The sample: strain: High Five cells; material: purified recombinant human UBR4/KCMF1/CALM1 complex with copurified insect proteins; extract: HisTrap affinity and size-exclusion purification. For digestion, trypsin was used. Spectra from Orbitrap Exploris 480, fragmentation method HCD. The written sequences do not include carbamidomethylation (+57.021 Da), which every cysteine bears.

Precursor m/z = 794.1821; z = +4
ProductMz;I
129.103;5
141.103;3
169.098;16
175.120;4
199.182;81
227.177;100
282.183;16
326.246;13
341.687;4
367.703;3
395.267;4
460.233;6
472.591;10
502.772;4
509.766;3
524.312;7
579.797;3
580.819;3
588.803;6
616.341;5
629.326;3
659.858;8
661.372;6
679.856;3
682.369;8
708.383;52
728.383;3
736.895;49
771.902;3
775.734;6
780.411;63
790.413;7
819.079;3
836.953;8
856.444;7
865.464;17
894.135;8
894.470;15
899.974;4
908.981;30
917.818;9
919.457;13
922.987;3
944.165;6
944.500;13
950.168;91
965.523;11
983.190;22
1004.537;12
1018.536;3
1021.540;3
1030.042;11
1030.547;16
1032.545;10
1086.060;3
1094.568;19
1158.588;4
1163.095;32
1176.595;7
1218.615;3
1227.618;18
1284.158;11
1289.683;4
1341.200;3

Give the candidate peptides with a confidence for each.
{"LIVPAILEHEEISGLSGPSARPPQPGAGPQR": "99%"}

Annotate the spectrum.
y1 175.120 | y7 682.369 | y7²⁺ 341.687 | y10 1004.537 | y10²⁺ 502.772 | y11²⁺ 580.819 | y12²⁺ 616.341 | y13²⁺ 659.858 | y14²⁺ 708.383 | y14³⁺ 472.591 | y15²⁺ 736.895 | y16²⁺ 780.411 | y17²⁺ 836.953 | y18²⁺ 865.464 | y19²⁺ 908.981 | y20²⁺ 965.523 | y21²⁺ 1030.042 | y22²⁺ 1094.568 | y23²⁺ 1163.095 | y23³⁺ 775.734 | y24²⁺ 1227.618 | y25²⁺ 1284.158 | y25³⁺ 856.444 | y26³⁺ 894.135 | y27³⁺ 917.818 | y28³⁺ 950.168 | y29³⁺ 983.190 | b2 227.177 | b3 326.246 | y15-NH3²⁺ 728.383 | y16-NH3²⁺ 771.902 | y19-H2O²⁺ 899.974 | y21-NH3²⁺ 1021.540 | y22-NH3²⁺ 1086.060 | y24-H2O²⁺ 1218.615 | a2 199.182 | internal PA-CO 141.103 | internal PA 169.098 | internal PAI 282.183 | internal PAIL 395.267 | internal PAILE 524.312 | internal PAILEH 661.372 | y26³⁺ iso1 894.470 | y21²⁺ iso1 1030.547

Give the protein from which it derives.
Unconventional myosin-Va isoform X1 (LOC113499869, A0A7E5W6V9), residues 1590 to 1620.

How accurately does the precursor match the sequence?
Referenced to the computed m/z of 794.1821, the error is 0.0 ppm.

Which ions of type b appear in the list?
b2 and b3.

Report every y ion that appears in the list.
y1, y7, y10, y11, y12, y13, y14, y15, y16, y17, y18, y19, y20, y21, y22, y23, y24, y25, y26, y27, y28 and y29.